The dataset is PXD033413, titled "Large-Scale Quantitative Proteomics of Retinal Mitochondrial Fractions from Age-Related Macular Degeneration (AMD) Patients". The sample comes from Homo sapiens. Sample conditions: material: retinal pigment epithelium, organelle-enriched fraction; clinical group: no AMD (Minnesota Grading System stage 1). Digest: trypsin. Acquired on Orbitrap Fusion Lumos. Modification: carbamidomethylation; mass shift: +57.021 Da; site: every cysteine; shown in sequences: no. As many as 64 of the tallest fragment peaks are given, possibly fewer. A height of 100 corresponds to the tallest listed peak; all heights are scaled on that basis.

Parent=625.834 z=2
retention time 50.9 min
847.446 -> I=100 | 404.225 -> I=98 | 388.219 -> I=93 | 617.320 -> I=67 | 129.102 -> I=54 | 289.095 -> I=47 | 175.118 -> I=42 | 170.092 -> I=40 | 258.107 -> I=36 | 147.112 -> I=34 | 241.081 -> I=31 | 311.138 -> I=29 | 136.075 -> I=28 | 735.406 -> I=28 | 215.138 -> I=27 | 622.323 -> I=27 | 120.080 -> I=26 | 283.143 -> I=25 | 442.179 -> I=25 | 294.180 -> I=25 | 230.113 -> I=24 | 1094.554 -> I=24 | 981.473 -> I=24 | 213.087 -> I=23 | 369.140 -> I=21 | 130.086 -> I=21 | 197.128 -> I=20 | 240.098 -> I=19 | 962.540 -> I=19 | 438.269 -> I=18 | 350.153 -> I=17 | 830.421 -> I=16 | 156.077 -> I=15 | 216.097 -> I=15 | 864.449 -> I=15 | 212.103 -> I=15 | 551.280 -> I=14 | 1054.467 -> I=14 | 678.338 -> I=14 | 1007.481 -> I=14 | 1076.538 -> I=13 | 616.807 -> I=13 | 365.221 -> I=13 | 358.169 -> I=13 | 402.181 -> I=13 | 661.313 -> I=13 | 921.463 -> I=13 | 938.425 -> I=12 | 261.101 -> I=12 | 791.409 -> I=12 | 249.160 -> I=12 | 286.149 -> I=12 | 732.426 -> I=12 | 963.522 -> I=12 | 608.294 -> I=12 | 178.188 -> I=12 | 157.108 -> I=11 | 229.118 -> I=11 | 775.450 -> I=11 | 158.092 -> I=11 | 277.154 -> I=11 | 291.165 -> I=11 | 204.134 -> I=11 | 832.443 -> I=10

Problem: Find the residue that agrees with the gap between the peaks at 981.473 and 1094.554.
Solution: The interval measures 113.081 and matches leucine or isoleucine (L/I), residue mass 113.084.

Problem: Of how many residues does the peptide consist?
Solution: 9 residues.

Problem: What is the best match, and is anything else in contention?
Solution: RLYWIDTQR - 99%

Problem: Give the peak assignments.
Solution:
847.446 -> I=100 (b6) | 404.225 -> I=98 (y3) | 388.219 -> I=93 (?) | 617.320 -> I=67 (precursor-NH3²⁺) | 129.102 -> I=54 (?) | 289.095 -> I=47 (?) | 175.118 -> I=42 (y1) | 170.092 -> I=40 (?) | 258.107 -> I=36 (?) | 147.112 -> I=34 (?) | 241.081 -> I=31 (?) | 311.138 -> I=29 (?) | 136.075 -> I=28 (Imm-Y) | 735.406 -> I=28 (?) | 215.138 -> I=27 (?) | 622.323 -> I=27 (?) | 120.080 -> I=26 (?) | 283.143 -> I=25 (?) | 442.179 -> I=25 (?) | 294.180 -> I=25 (?) | 230.113 -> I=24 (?) | 1094.554 -> I=24 (y8) | 981.473 -> I=24 (y7) | 213.087 -> I=23 (?) | 369.140 -> I=21 (?) | 130.086 -> I=21 (?) | 197.128 -> I=20 (?) | 240.098 -> I=19 (?) | 962.540 -> I=19 (?) | 438.269 -> I=18 (?) | 350.153 -> I=17 (?) | 830.421 -> I=16 (b6-NH3) | 156.077 -> I=15 (?) | 216.097 -> I=15 (?) | 864.449 -> I=15 (?) | 212.103 -> I=15 (?) | 551.280 -> I=14 (?) | 1054.467 -> I=14 (?) | 678.338 -> I=14 (?) | 1007.481 -> I=14 (?) | 1076.538 -> I=13 (b8) | 616.807 -> I=13 (?) | 365.221 -> I=13 (?) | 358.169 -> I=13 (?) | 402.181 -> I=13 (?) | 661.313 -> I=13 (?) | 921.463 -> I=13 (?) | 938.425 -> I=12 (?) | 261.101 -> I=12 (?) | 791.409 -> I=12 (?) | 249.160 -> I=12 (?) | 286.149 -> I=12 (y2-NH3) | 732.426 -> I=12 (b5) | 963.522 -> I=12 (?) | 608.294 -> I=12 (?) | 178.188 -> I=12 (?) | 157.108 -> I=11 (y1-H2O) | 229.118 -> I=11 (?) | 775.450 -> I=11 (?) | 158.092 -> I=11 (y1-NH3) | 277.154 -> I=11 (?) | 291.165 -> I=11 (?) | 204.134 -> I=11 (?) | 832.443 -> I=10 (?)

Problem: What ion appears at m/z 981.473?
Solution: m/z 981.473 is identified as y7, representing the last 7 residues (YWIDTQR), charge 1+.